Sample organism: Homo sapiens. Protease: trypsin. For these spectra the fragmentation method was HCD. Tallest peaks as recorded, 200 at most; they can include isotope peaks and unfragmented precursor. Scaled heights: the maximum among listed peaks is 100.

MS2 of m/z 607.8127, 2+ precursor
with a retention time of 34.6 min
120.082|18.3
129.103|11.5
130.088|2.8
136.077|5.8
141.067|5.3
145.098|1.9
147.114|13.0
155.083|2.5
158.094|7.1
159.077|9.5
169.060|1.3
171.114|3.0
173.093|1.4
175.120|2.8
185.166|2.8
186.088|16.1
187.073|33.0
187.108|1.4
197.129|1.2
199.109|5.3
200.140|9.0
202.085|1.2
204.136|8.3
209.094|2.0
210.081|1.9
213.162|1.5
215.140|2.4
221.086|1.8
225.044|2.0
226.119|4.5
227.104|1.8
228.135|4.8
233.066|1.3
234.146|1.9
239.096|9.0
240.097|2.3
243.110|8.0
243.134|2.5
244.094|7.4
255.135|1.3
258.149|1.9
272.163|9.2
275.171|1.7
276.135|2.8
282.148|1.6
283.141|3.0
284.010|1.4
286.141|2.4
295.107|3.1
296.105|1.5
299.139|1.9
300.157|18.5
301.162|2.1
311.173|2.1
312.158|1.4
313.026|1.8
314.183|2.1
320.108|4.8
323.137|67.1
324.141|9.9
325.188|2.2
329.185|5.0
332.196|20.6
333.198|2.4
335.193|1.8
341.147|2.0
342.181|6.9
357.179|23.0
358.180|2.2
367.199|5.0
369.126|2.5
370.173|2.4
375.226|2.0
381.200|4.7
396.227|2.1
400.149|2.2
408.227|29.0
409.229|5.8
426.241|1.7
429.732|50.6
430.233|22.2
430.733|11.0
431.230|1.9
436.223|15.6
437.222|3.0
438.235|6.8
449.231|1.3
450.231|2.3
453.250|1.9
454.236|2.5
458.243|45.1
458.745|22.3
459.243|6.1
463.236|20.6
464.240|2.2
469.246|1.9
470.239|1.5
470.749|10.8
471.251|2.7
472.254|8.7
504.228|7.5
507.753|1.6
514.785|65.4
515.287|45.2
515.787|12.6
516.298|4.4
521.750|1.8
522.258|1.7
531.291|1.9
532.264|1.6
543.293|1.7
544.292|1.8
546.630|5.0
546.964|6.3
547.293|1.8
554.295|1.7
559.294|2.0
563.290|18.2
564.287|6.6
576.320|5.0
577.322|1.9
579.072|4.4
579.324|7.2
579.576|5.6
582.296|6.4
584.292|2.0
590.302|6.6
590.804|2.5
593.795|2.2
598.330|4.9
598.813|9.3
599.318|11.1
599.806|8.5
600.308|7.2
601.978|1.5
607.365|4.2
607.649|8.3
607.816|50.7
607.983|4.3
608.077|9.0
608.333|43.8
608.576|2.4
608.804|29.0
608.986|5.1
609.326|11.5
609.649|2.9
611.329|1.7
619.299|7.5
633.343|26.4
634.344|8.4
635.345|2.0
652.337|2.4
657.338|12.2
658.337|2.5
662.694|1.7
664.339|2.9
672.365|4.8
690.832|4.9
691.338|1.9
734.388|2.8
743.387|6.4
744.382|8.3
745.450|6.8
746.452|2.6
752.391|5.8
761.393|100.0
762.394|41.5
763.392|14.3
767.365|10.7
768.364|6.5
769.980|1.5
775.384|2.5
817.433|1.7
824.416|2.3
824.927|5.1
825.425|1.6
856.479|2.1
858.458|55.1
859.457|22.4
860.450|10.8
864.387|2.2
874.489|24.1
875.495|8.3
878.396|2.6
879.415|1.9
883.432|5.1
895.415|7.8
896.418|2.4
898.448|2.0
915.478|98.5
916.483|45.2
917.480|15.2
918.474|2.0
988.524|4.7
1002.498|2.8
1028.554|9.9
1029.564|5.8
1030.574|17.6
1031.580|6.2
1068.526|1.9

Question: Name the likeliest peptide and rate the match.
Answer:
#1 GEIGPQGIMGQK: strong

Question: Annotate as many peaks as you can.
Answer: [(147.114, "y1"), (275.171, "y2"), (332.196, "y3"), (463.236, "y4"), (576.320, "y5"), (633.343, "y6"), (858.458, "y8"), (429.732, "y8(2+)"), (915.478, "y9"), (458.243, "y9(2+)"), (1028.554, "y10"), (514.785, "y10(2+)"), (187.073, "b2"), (300.157, "b3"), (357.179, "b4"), (454.236, "b5"), (582.296, "b6"), (752.391, "b8"), (883.432, "b9"), (1068.526, "b11"), (129.103, "y1-18"), (130.088, "y1-17"), (258.149, "y2-17"), (314.183, "y3-18"), (559.294, "y5-17"), (744.382, "y7-17"), (898.448, "y9-17"), (169.060, "b2-18"), (282.148, "b3-18"), (436.223, "b5-18"), (734.388, "b8-18"), (159.077, "a2"), (272.163, "a3"), (329.185, "a4"), (426.241, "a5"), (554.295, "a6"), (598.813, "parent-18(2+)"), (607.816, "parent(2+)"), (155.083, "int. GP"), (158.094, "int. QG-28"), (171.114, "int. IG"), (186.088, "int. QG"), (215.140, "int. EI-28"), (226.119, "int. PQ"), (243.134, "int. EI"), (283.141, "int. GPQ"), (396.227, "int. IGPQ"), (584.292, "int. PQGIMG"), (301.162, "b3 13C"), (333.198, "y3 13C"), (358.180, "b4 13C"), (430.233, "y8(2+) 13C"), (430.733, "y8(2+) 13C2"), (458.745, "y9(2+) 13C"), (459.243, "y9(2+) 13C2"), (464.240, "y4 13C"), (515.287, "y10(2+) 13C"), (515.787, "y10(2+) 13C2"), (577.322, "y5 13C"), (599.318, "parent-18(2+) 13C"), (634.344, "y6 13C"), (635.345, "y6 13C2"), (859.457, "y8 13C"), (916.483, "y9 13C"), (917.480, "y9 13C2"), (1029.564, "y10 13C")]

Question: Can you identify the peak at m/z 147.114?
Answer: It is y1 at m/z 147.114: the last residue (K), charge 1+.

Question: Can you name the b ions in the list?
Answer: b2, b3, b4, b5, b6, b8, b9 and b11.

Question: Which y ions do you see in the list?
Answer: y1, y2, y3, y4, y5, y6, y8, y9 and y10.